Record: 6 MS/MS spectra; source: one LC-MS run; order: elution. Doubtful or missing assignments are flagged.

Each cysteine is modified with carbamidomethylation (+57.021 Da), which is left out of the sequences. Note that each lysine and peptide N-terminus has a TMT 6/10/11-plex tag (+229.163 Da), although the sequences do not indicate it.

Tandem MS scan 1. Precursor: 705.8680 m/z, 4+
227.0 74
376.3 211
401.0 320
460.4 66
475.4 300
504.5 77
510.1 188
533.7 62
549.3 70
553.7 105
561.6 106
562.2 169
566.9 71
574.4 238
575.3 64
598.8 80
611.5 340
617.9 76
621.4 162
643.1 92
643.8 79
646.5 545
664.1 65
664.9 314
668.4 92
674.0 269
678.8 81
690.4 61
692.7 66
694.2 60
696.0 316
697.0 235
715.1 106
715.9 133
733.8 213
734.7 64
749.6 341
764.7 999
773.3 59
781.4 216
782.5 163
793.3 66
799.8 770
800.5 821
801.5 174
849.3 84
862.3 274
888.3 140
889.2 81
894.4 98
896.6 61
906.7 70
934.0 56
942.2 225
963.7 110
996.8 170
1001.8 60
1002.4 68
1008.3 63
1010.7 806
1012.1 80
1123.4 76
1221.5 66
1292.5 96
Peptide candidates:
* YLDCINNVAHVGHCHPEVVK selected as M+1 (prob. 0.99)
Labelled peaks: y1 376.3 | y5++ 401.0 | y2 475.4 | y11+++ 510.1 | y12+++ 533.7 | y7++ 549.3 | y3 574.4 | y3 M+1 575.3 | b8++ 611.5 | y8++ 617.9 | b3 621.4 | y15+++ 643.1 | y9++ 646.5 | b15+++ 674.0 | y10++ 696.0 | y17+++ 733.8 | b17+++ 749.6 | y11++ 764.7 | b4 781.4 | b12++ 793.3 | y12++ 799.8 | y5 800.5 | y5 M+1 801.5 | b13++ 862.3 | b5 894.4 | y14++ 906.7 | b14++ 942.2 | y15++ 963.7 | b15++ 1010.7 | b8 1221.5 | b9 1292.5

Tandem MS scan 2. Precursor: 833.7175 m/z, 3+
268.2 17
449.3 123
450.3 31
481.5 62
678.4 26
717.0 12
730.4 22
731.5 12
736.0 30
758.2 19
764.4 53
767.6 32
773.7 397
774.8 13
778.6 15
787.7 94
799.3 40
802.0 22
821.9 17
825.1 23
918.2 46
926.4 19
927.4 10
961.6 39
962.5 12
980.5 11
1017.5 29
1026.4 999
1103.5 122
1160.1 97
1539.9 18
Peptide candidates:
* YNSHMVPEDGTLTCSEPGIY (prob. 0.90)
Labelled peaks: y4 449.3 | y4 M+1 450.3 | b6++ 481.5 | b19+++ 773.7 | b12++ 787.7 | b14++ 918.2 | y8 926.4 | y8 M+1 927.4 | b16++ 1026.4 | b18++ 1103.5

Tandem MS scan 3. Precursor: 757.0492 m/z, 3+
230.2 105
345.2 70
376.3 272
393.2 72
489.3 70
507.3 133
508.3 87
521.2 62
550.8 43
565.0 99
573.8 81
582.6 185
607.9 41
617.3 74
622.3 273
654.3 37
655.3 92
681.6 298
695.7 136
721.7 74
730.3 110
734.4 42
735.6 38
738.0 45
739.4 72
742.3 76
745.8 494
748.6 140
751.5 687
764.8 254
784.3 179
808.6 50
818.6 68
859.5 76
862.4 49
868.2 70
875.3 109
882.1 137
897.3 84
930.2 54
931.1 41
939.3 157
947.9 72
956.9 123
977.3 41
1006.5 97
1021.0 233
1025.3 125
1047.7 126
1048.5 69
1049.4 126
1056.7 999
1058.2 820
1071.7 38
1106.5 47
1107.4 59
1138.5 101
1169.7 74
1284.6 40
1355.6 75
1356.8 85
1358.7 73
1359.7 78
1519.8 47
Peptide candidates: unknown

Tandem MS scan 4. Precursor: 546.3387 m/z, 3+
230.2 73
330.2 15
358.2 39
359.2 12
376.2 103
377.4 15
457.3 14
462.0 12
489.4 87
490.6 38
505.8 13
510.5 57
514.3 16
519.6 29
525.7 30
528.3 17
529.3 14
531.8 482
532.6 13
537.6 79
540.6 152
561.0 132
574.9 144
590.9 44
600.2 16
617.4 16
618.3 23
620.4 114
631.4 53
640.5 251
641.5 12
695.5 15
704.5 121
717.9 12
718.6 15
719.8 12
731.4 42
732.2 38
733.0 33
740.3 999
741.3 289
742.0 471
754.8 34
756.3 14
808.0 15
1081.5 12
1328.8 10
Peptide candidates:
* QVVTLLNELK and a sodium ion in place of a proton (+21.982 Da), position not fixed by the fragments (prob. 0.90)
Labelled peaks: y1 376.2 | y1 M+1 377.4 | b2 457.3 | y2 489.4 | parent-H2O+++ 540.6 | b8++ 574.9 | y8++ 590.9 | y3 or y9++ 640.5

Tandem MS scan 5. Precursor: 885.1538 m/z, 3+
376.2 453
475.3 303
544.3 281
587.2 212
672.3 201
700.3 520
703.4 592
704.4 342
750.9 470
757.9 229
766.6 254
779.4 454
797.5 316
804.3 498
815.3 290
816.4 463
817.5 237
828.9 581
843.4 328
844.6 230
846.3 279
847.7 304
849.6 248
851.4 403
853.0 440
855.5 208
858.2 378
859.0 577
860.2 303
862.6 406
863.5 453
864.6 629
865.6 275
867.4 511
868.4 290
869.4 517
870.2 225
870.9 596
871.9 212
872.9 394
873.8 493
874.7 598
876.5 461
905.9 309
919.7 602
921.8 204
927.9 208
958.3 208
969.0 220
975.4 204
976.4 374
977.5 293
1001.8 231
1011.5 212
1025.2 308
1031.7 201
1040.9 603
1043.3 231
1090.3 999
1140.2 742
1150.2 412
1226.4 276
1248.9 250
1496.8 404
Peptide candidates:
* WGNIPLDDAVQFN[Deamidated]HLEVVK (prob. 0.60)
* WGNIPLDDAVQ[Deamidated]FNHLEVVK (prob. 0.35)
These differ only in where the modification sits.
Labelled peaks (first sequence): y1 376.2 | y2 475.3 | b3 587.2 | y9++ or a4 672.3 | b4 700.3 | y4 703.4 | y4 M+1 704.4 | y11++ 757.9 | b5-H2O 779.4 | b5 797.5 | y12++ 815.3 | y5 816.4 | y5 M+1 817.5 | b13++ 851.4 | y13++ 872.9 | b14++ 919.7 | y15-NH3++ or y15-H2O++ 969.0 | b15++ 976.4 | b16-H2O++ 1031.7 | b16++ 1040.9 | b17++ 1090.3

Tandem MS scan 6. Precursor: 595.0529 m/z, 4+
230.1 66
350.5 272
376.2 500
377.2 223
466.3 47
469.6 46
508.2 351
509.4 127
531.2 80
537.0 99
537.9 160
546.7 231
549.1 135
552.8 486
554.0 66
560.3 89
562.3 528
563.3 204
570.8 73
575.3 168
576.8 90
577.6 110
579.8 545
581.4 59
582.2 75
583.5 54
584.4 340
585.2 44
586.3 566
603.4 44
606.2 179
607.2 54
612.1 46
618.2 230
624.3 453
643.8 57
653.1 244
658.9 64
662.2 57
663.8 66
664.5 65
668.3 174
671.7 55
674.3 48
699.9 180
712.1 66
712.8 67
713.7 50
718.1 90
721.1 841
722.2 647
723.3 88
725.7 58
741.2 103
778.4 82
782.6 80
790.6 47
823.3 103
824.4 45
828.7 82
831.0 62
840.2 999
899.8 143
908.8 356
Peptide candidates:
* YDVDTLDMVFLDHWK, carrying a sodium ion in place of a proton (+21.982 Da) at an undetermined site (prob. 0.90)
Labelled peaks: y1 376.2 | b2 508.2 | b2 M+1 509.4 | y6++ 537.9 | y11+++ 552.8 | y2 562.3 | y2 M+1 563.3 | y13+++ 624.3 | y8++ 653.1 | y9++ 721.1 | b11++ 782.6 | b5 823.3 | b5 M+1 824.4 | y11++ 828.7 | b12-H2O++ 831.0 | b12++ 840.2 | b13++ 908.8

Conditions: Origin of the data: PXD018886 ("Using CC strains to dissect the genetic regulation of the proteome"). Biological source: Mus musculus. Liver proteomes from male and female mice of 58 Collaborative Cross inbred strains were profiled to study genetic and sex regulation of protein abundance and map protein QTLs. Samples were multiplexed in twelve TMT11plex sets with a pooled reference channel, each fractionated before LC-MS/MS. Conditions of this sample: material: liver; strain: Collaborative Cross inbred strains (mixed); mixed: 10 Collaborative Cross mice of both sexes plus pooled reference channel. Peptides were produced with trypsin as the protease. Recorded with CID fragmentation (instrument: Orbitrap Fusion Lumos). The fragment scans are low resolution (about ±0.5 m/z).